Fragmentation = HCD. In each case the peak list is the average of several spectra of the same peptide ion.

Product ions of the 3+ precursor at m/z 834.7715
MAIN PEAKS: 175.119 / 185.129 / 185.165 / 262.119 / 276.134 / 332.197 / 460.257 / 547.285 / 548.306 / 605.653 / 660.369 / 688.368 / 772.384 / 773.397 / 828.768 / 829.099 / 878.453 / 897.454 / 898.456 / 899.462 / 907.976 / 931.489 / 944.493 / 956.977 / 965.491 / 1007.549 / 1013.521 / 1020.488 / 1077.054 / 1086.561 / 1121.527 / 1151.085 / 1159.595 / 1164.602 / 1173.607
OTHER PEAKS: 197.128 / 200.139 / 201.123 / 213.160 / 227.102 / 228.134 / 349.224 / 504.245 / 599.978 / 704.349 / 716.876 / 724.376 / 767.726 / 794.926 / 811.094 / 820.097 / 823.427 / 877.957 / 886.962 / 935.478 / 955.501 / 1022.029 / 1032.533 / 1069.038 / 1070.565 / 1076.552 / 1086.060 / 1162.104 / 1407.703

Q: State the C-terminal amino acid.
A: R (arginine).

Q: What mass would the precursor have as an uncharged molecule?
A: Result 2501.293 Da; calc: (m/z − 1.00728) × 3.

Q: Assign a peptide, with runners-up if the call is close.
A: ALFQLDPERAHEFTFQQLRR
Conf.: firm, 99%

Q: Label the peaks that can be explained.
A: 175.119 y(1) +R, 548.306 y(8)²⁺, 716.876 y(11)²⁺ +AHE, 794.926 y(12)²⁺ +R, 907.976 y(14)²⁺ +PE, 965.491 y(15)²⁺ +D, 1022.029 y(16)²⁺ +L, 1086.060 y(17)²⁺ +Q, 724.376 y(17)³⁺, 1159.595 y(18)²⁺ +F, 773.397 y(18)³⁺, 811.094 y(19)³⁺ +L, 185.129 b(2) +AL, 332.197 b(3) +F, 460.257 b(4) +Q, 688.368 b(6) +LD, 1070.565 b(9) +PER, 1407.703 b(12) +AHE, 704.349 b(12)²⁺, 1164.602 b(19)²⁺, 899.462 y(14)-NH3²⁺, 1013.521 y(16)-NH3²⁺, 1077.054 y(17)-H2O²⁺, 1151.085 y(18)-NH3²⁺, 956.977 b(16)-H2O²⁺, 660.369 a(6), 828.768 p-H2O³⁺, 829.099 p-NH3³⁺, 227.102 PE internal, 276.134 FQ internal, 504.245 FQLD internal, 1086.561 y(17)²⁺ isotope